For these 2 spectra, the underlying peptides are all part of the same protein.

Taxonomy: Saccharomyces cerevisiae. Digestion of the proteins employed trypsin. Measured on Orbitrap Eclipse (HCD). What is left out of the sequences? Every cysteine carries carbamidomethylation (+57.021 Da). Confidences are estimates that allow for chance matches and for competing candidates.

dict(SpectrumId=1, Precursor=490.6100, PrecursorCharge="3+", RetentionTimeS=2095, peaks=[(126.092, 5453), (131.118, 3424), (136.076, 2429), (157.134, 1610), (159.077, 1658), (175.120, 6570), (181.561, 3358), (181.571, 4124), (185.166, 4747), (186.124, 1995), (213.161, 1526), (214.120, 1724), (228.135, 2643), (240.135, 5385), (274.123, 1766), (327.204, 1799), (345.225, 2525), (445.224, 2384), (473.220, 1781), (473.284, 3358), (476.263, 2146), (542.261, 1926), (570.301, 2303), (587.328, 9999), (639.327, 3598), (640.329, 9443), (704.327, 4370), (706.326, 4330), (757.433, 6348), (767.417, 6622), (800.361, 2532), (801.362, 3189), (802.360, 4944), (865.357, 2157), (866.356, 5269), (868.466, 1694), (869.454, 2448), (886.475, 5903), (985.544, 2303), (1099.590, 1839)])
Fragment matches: 587.328 y4; 175.120 y1; 757.433 y5; 886.475 y6; 126.092 Imm-K(ac)-NH3; 240.135 b3-H2O; 473.284 y3; 345.225 y2; 869.454 y6-NH3; 570.301 y4-NH3; 985.544 y7; 542.261 internal EK(ac)NQ; 1099.590 y8; 327.204 internal VIN; 868.466 y6-H2O; 159.077 b2
Best match: ASVINVEK(ac)NQK(ac)R [highly likely]

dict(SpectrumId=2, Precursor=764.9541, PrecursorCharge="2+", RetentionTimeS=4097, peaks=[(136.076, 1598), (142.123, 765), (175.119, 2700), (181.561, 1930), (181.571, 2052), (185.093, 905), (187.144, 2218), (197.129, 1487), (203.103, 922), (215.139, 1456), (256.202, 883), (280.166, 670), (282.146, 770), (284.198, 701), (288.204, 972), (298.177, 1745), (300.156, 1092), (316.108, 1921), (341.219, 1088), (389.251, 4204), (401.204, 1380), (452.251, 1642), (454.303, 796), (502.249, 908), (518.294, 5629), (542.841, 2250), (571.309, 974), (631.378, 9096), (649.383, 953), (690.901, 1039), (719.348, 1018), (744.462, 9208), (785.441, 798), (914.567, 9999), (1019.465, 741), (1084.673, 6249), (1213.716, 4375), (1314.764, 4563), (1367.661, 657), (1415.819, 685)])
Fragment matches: 914.567 y7; 744.462 y6; 631.378 y5; 1084.673 y8; 518.294 y4; 1314.764 y10; 1213.716 y9; 389.251 y3; 175.119 y1; 542.841 y8++; 187.144 a2; 298.177 b3-H2O; 197.129 b2-H2O; 215.139 b2; 401.204 internal TEK(ac); 300.156 internal EK(ac); 341.219 internal K(ac)K(ac); 571.309 internal TEK(ac)K(ac); 288.204 y2; 203.103 internal TT; 502.249 internal TTEK(ac); 185.093 internal TT-H2O; 256.202 internal K(ac)I-CO; 785.441 b6; 454.303 internal K(ac)K(ac)I; 282.146 internal EK(ac)-H2O; 284.198 internal K(ac)I; 1415.819 y11
Best match: LTTEK(ac)K(ac)ILETIR [highly likely]

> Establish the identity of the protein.
Serine/threonine-protein kinase GIN4 (GIN4, Q12263).

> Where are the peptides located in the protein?
ASVINVEKNQKR (470-481), LTTEKKILETIR (701-712).

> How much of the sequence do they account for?
24 of 1142 residues; coverage 2%.